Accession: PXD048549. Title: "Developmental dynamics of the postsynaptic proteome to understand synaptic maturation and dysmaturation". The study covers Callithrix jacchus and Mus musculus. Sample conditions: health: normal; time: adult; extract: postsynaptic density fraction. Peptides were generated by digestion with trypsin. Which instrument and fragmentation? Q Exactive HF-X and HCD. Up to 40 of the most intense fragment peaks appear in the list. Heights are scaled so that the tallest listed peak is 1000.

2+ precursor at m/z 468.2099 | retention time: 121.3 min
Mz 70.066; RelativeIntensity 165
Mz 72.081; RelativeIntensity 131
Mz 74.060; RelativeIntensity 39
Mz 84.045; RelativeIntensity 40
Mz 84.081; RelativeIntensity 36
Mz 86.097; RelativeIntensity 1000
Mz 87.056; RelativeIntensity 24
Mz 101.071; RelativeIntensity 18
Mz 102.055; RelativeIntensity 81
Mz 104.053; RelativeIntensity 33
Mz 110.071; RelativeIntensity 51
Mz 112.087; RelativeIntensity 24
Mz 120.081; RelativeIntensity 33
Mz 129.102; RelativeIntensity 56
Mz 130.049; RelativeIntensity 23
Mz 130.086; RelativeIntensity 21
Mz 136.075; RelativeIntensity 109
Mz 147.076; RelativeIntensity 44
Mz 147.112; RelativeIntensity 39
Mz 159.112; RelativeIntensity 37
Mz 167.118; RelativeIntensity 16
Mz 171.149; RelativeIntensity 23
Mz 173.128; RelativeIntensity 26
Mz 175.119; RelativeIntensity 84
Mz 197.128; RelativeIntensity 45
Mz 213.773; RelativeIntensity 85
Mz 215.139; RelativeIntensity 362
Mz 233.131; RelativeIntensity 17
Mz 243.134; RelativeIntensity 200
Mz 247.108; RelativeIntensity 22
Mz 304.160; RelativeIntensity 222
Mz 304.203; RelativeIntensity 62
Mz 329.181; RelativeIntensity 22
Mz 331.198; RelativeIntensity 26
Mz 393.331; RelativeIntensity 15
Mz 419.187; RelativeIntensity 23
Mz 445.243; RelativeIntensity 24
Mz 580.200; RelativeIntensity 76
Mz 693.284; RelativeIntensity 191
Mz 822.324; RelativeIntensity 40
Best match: LELC(cm)DER (confidence 99%)
Molecular formula: C37H62N10O16S | Error: -1.4 ppm | Share of listed intensity explained: 65% | Protein: Cytochrome b-c1 complex subunit 6 (LOC100406481, F7CVP1) | Organism: Callithrix jacchus | Observed mass: 934.405 Da | Stretches of unproven order: none
Fragment ions:
imm(L/I)	86.097
a2	215.139
y2	304.160
b2	243.134
y5	693.284
y1	175.119
imm(E)	102.055
y4	580.200
imm(E-H2O)	84.045
y6	822.324
imm(R-NH3)	112.087
y3	419.187